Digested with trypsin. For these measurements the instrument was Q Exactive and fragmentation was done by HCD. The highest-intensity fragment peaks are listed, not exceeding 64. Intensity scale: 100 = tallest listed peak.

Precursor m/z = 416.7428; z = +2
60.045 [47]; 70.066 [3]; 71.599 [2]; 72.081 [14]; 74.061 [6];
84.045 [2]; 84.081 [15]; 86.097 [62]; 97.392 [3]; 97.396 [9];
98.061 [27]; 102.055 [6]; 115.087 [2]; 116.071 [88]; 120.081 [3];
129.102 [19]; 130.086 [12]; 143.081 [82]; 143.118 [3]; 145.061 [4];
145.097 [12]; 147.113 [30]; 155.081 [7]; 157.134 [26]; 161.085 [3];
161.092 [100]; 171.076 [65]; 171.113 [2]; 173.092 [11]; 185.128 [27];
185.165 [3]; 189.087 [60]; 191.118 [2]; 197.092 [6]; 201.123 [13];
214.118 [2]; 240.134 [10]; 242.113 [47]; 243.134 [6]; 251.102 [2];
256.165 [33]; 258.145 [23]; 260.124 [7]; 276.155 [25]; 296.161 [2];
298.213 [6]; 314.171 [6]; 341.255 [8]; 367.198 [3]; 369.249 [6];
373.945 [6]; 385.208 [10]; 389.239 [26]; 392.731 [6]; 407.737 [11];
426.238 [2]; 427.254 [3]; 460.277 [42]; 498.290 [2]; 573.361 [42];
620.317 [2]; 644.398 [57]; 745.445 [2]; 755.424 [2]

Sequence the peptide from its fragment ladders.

The neutral mass calculated from the precursor m/z 416.7428 and charge 2+ is 831.471 Da.

With water plus a proton (19.018) as the starting point, the y ladder from the C-terminus reads:
y1 147.113: +128.095 = K
y2 276.155: +129.042 = E
y3 389.239: +113.084 = L/I
y4 460.277: +71.038 = A
y5 573.361: +113.084 = L/I
y6 644.398: +71.037 = A
y7 745.445: +101.047 = T
Final y -> MH+: 87.03 = S

b ladder as read from the N-terminus, with a proton (1.007) as the base:
b2 189.087: +188.080 = a gap that could be G + M, or S + T
b3 260.124: +71.037 = A

The spectrum matches STALALEK, whose calculated mass is 831.470 Da. Caveat: nothing in these steps tells L from I.

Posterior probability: 98%
Identified fragments: a(1) 60.045, imm. T 74.061, imm. E-H2O 84.045, imm. K-NH3 84.081, imm. L/I 86.097, imm. E 102.055, y(1)-H2O 129.102, y(1)-NH3 130.086, internal TA-CO 145.097, y(1) 147.113, internal TA-H2O 155.081, internal AL-CO 157.134, a(2) 161.092, b(2)-H2O 171.076, internal TA 173.092, internal AL 185.128, b(2) 189.087, b(3)-H2O 242.113, internal LE 243.134, internal ALA 256.165, y(2)-H2O 258.145, b(3) 260.124, y(2) 276.155, internal ALE-H2O 296.161, internal LAL 298.213, internal ALE 314.171, internal ALAL 369.249, y(3) 389.239, p-H2O 2+ 407.737, b(5)-H2O 426.238, internal LALE 427.254, y(4) 460.277, y(5) 573.361, y(6) 644.398, y(7) 745.445